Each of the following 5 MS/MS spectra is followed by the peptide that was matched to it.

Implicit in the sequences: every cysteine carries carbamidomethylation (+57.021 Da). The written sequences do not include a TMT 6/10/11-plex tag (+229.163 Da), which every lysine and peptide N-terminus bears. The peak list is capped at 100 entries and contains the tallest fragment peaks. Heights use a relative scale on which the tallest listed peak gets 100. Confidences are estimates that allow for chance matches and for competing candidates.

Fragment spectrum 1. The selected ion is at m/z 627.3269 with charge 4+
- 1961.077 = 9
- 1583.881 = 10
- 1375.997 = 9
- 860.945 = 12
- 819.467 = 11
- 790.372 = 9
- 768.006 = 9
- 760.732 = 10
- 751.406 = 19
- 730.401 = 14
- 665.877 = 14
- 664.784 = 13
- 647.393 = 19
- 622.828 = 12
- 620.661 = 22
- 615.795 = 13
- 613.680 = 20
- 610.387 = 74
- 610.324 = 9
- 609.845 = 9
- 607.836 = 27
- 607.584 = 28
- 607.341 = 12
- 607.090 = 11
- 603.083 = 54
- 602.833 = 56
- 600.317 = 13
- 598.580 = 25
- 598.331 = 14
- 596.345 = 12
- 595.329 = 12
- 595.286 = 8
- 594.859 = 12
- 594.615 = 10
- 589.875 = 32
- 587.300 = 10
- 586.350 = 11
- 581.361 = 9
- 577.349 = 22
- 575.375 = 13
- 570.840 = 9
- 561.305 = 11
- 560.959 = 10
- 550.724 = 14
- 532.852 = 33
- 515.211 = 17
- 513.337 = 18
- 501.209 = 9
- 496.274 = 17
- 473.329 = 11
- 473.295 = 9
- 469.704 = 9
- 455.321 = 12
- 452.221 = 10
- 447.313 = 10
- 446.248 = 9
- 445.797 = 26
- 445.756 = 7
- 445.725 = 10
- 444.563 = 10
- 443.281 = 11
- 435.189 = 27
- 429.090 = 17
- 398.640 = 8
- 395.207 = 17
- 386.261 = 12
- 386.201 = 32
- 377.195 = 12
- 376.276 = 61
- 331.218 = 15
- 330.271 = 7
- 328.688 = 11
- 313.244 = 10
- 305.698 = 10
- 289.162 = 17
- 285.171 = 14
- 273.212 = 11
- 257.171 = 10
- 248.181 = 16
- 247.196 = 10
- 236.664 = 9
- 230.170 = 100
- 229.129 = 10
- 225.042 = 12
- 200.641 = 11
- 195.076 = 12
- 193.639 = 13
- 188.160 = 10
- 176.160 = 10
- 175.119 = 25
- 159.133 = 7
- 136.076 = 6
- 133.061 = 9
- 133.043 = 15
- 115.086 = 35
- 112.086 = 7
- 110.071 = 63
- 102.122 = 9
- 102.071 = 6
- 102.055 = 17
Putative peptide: RNS[+79.9663]SDCAIDNPKPHK [probable]; RNSS[+79.9663]DCAIDNPKPHK [unlikely]
The peaks do not settle the modification site.
Neutral mass: 2505.278 Da; Residues whose order the peaks leave open: N2-D5, P11-K12
Interpreted peaks (first sequence): 110.071 -> Imm-H, 112.086 -> Imm-R-17, 133.043 -> Imm-C(cam), 193.639 -> b1^2, 230.170 -> whole tag, 257.171 -> y2^2, 285.171 -> b3-98^2, 305.698 -> y3^2, 328.688 -> b4-98^2, 376.276 -> y1, 386.201 -> b5-98^2, 435.189 -> b5^2, 513.337 -> y2, 515.211 -> b6^2, 532.852 -> y5^2, 550.724 -> b7^2, 581.361 -> y6-17^2, 589.875 -> y6^2, 602.833 -> parent-98^4, 603.083 -> parent-98^4+i, 610.387 -> y3, 615.795 -> b9-98^2, 622.828 -> parent-18^4, 647.393 -> y7^2, 664.784 -> b9^2, 819.467 -> y10^2

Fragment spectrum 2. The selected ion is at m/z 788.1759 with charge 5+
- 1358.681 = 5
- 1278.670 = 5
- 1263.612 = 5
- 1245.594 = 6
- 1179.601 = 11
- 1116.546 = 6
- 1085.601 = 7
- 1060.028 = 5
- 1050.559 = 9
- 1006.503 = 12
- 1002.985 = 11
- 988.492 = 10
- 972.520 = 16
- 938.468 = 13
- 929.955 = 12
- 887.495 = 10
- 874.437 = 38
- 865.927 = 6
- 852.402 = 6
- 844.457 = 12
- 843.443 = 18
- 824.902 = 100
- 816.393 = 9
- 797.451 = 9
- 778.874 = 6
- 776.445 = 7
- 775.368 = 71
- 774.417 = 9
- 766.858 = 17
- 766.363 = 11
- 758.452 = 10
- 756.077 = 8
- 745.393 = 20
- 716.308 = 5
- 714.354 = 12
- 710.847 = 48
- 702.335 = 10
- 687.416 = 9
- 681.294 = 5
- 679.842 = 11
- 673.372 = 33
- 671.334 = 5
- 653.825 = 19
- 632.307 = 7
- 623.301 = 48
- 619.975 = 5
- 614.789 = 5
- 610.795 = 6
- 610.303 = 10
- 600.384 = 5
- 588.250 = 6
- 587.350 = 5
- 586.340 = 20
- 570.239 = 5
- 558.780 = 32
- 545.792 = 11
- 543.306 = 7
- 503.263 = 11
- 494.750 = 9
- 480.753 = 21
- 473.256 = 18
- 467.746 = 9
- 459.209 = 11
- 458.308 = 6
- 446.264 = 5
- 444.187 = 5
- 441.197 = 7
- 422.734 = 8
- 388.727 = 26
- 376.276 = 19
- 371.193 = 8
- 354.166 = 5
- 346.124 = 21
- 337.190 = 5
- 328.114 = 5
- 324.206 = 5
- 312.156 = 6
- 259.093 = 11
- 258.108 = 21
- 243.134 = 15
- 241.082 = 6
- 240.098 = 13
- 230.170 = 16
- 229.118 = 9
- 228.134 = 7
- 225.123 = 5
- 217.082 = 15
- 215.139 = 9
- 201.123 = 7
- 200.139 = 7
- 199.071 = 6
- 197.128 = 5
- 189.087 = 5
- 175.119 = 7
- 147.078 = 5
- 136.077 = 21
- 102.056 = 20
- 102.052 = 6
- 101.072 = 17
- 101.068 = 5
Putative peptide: QDLSTS[+79.9663]YQELSEELEQVVENSEQADERDK [probable]; QDLST[+79.9663]SYQELSEELEQVVENSEQADERDK [unlikely]
The peaks do not settle the modification site.
Neutral mass: 3935.843 Da; Residues whose order the peaks leave open: Q1-D2, S6-L14, Q23-D25, R27-D28
Interpreted peaks (first sequence): 101.072 -> Imm-Q, 102.056 -> Imm-E, 136.077 -> Imm-Y, 189.087 -> int(ST), 199.071 -> int(SE-18), 200.139 -> int(QV-28), 201.123 -> int(LS), 215.139 -> int(EL-28), 217.082 -> int(SE), 225.123 -> int(EL-18), 228.134 -> int(QV), 229.118 -> int(DL), 230.170 -> whole tag, 240.098 -> int(QE-18), 241.082 -> int(EE-18), 243.134 -> int(EL), 258.108 -> int(QE), 259.093 -> int(EE), 324.206 -> y3^2, 328.114 -> int(SEE-18), 346.124 -> int(SEE), 371.193 -> int(QEL), 376.276 -> y1, 388.727 -> y4^2, 459.209 -> int(ELSE), 473.256 -> b2, 545.792 -> y7^2, 586.340 -> b3, 610.303 -> y8^2, 653.825 -> y9^2, 673.372 -> b4, 702.335 -> y10-17^2, 710.847 -> y10^2, 766.363 -> y11-18^2, 766.858 -> y11-17^2, 774.417 -> b5, 775.368 -> y11^2, 776.445 -> y4, 816.393 -> y12-17^2, 824.902 -> y12^2, 843.443 -> b6-98, 865.927 -> y13-17^2, 874.437 -> y13^2, 929.955 -> y14-17^2, 938.468 -> y14^2, 1002.985 -> y15^2, 1006.503 -> b7-98, 1263.612 -> b9-98

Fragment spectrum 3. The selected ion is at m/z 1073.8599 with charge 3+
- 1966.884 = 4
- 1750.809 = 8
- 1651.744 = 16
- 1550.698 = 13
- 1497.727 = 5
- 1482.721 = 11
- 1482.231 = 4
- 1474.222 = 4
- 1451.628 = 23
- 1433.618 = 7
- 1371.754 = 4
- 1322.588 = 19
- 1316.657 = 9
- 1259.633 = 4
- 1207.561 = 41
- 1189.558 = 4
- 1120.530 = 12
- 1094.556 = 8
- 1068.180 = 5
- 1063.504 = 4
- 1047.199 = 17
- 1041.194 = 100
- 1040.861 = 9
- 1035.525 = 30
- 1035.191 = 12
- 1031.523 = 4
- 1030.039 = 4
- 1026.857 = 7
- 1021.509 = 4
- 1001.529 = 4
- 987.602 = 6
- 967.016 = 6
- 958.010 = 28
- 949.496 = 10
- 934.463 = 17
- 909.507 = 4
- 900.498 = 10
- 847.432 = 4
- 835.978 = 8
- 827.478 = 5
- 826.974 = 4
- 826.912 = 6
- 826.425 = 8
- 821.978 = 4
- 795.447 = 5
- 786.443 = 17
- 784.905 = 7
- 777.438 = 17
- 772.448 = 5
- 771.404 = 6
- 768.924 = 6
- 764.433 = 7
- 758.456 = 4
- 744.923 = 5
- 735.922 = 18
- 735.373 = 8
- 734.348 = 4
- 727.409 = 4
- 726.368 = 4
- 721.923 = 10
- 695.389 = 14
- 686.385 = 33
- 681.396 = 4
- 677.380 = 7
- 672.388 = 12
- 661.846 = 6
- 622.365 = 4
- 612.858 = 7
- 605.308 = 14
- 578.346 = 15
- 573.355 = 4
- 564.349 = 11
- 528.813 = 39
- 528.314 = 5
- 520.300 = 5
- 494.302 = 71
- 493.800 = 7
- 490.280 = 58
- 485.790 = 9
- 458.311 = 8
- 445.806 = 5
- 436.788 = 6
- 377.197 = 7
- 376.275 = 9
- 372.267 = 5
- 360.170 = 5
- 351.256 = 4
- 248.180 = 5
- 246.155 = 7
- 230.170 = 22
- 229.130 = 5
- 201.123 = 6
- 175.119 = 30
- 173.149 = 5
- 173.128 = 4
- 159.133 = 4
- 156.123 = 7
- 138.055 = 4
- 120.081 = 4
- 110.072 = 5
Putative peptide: KREDS[+79.9663]VSEVTVEDSGESLEDLMAR [confident]
Neutral mass: 3218.558 Da; Residues whose order the peaks leave open: K1-R2, S5-V6, S7-E8
Interpreted peaks: 173.128 -> int(VT-28), 175.119 -> y1, 201.123 -> int(VT), 229.130 -> y2-17, 230.170 -> whole tag, 246.155 -> y2, 360.170 -> y3-17, 372.267 -> b2^2, 377.197 -> y3, 436.788 -> b3^2, 485.790 -> b4-17^2, 490.280 -> y4, 494.302 -> b4^2, 528.813 -> b5-98^2, 578.346 -> b6-98^2, 605.308 -> y5, 661.846 -> b7-18^2, 686.385 -> b8-98^2, 726.368 -> b8-18^2, 734.348 -> y6, 735.373 -> b8^2, 735.922 -> b9-98^2, 784.905 -> b9^2, 786.443 -> b10-98^2, 826.425 -> b10-18^2, 826.912 -> b10-17^2, 835.978 -> b11-98^2, 847.432 -> y7, 900.498 -> b12-98^2, 934.463 -> y8, 958.010 -> b13-98^2, 987.602 -> b4, 1001.529 -> b14-98^2, 1030.039 -> b15-98^2, 1041.194 -> parent-98^3, 1063.504 -> y9, 1068.180 -> parent-17^3, 1094.556 -> b16-98^2, 1120.530 -> y10, 1189.558 -> y11-18, 1207.561 -> y11, 1316.657 -> b20-98^2, 1322.588 -> y12, 1371.754 -> b8-98, 1433.618 -> y13-18, 1451.628 -> y13, 1474.222 -> b23-98^2, 1550.698 -> y14, 1651.744 -> y15, 1750.809 -> y16, 1966.884 -> y18

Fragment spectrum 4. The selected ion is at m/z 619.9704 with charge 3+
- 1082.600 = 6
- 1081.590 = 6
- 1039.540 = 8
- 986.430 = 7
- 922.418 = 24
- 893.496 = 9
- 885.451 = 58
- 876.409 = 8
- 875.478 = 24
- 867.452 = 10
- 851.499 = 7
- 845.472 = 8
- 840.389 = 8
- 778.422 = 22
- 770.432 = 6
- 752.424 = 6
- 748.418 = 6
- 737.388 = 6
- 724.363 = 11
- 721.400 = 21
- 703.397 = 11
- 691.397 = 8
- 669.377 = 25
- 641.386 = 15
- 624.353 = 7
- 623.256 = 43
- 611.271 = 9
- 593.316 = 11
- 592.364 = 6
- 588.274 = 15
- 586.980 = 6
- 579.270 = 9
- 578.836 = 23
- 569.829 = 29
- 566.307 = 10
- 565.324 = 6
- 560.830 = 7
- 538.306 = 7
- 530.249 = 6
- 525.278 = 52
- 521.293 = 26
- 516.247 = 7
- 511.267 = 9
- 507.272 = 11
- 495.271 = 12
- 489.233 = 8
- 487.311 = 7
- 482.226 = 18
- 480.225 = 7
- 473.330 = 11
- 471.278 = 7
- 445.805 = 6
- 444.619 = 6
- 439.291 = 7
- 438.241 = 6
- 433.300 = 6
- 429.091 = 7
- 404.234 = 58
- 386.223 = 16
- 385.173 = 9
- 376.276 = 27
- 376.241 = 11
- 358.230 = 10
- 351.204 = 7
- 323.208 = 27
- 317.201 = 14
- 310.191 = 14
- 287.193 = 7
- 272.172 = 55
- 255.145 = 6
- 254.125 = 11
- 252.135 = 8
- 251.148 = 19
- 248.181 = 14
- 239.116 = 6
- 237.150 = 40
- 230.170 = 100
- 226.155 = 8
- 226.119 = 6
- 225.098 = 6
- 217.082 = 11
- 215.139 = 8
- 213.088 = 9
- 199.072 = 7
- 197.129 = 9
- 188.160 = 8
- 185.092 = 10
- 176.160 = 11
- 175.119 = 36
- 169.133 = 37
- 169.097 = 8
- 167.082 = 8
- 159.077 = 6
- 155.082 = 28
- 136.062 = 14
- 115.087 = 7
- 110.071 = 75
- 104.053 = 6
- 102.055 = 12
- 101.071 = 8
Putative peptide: SSPPATDPGPVPSS[+79.9663]PR [probable]; SSPPATDPGPVPS[+79.9663]SPR [unlikely]
The peaks do not settle the modification site.
Neutral mass: 1856.889 Da; Residues whose order the peaks leave open: P3-A5, P8-V11, P12-S14
Interpreted peaks (first sequence): 175.119 -> y1, 230.170 -> whole tag, 252.135 -> int(PGP), 255.145 -> y2-17, 272.172 -> y2, 317.201 -> b1, 351.204 -> int(PGPV), 376.241 -> a2, 385.173 -> int(PATD), 386.223 -> b2-18, 404.234 -> b2, 438.241 -> y9-98^2, 482.226 -> int(PPATD), 525.278 -> y5-98, 623.256 -> y5, 624.353 -> y6-98, 641.386 -> a5, 669.377 -> b5, 721.400 -> y7-98, 770.432 -> b6, 778.422 -> y8-98, 875.478 -> y9-98, 885.451 -> b7

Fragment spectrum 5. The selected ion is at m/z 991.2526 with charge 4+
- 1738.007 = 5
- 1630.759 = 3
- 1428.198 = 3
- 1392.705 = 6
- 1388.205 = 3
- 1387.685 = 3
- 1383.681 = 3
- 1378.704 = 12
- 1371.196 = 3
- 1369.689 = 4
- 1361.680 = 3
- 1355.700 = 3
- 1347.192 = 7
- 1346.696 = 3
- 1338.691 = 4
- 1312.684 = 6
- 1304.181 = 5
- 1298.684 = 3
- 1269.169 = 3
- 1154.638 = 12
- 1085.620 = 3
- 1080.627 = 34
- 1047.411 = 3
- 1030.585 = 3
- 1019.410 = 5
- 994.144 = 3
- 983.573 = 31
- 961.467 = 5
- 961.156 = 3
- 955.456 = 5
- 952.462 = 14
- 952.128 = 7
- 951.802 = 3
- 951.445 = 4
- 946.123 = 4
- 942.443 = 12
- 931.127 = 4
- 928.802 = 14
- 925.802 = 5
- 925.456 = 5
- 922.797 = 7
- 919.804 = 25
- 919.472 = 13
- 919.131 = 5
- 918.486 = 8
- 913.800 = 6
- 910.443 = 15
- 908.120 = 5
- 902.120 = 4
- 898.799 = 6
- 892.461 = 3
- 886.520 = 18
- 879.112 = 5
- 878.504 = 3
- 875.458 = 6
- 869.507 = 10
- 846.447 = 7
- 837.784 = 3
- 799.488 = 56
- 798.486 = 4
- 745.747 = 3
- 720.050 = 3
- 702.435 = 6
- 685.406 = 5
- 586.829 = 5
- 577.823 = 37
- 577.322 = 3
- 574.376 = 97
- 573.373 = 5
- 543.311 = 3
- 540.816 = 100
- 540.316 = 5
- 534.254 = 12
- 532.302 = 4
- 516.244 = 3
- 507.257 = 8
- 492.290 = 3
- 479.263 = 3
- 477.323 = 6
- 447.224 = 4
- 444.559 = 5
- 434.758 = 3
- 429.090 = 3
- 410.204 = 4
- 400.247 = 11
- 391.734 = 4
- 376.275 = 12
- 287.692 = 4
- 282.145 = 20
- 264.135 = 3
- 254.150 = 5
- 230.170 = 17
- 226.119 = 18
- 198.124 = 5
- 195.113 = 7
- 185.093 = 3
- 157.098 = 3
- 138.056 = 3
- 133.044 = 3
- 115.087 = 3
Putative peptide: GCSPPKS[+79.9663]PEKPPQSSSSESCPPSPQPTK [confident]
Neutral mass: 3960.981 Da; Residues whose order the peaks leave open: G1-C2, P4-K6, P8-K10, P11-Q13, S14-E18
Interpreted peaks: 133.044 -> Imm-C(cam), 157.098 -> int(SP-28), 185.093 -> int(SP), 195.113 -> int(PP), 198.124 -> int(PQ-28), 226.119 -> int(PQ), 230.170 -> whole tag, 264.135 -> int(SPP-18), 282.145 -> int(SPP), 287.692 -> y3^2, 376.275 -> y1, 391.734 -> y5-17^2, 400.247 -> y5^2, 410.204 -> int(PPQS), 434.758 -> y6-18^2, 447.224 -> b2, 477.323 -> y2, 492.290 -> y7^2, 507.257 -> int(PPSPQ), 516.244 -> b3-18, 532.302 -> y8-17^2, 534.254 -> b3, 540.816 -> y8^2, 543.311 -> b6^2, 574.376 -> y3, 577.823 -> b7-98^2, 685.406 -> y4-17, 702.435 -> y4, 720.050 -> b13^3, 799.488 -> y5, 879.112 -> b18^3, 886.520 -> y6, 908.120 -> b19^3, 918.486 -> b10^2, 961.467 -> b20^3, 983.573 -> y7, 1030.585 -> b13-98^2, 1080.627 -> y8, 1085.620 -> b6, 1154.638 -> b7-98, 1269.169 -> b18-98^2, 1312.684 -> b19-98^2, 1346.696 -> y21-18^2, 1347.192 -> y21-18^2+i, 1355.700 -> y21^2, 1361.680 -> b19^2, 1392.705 -> b20-98^2, 1738.007 -> b10-98

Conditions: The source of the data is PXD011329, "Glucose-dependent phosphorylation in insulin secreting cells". Sample from Rattus norvegicus. RIPA lysis, TCEP reduction, iodoacetamide alkylation, methanol/chloroform precipitation, trypsin/LysC digestion, TMT10plex labelling and pooling, TiO2 phosphopeptide enrichment; nano RP-LC MS/MS on an LTQ Orbitrap Elite with C18 PepMap columns. For digestion, trypsin was used. Which instrument? LTQ Orbitrap Elite.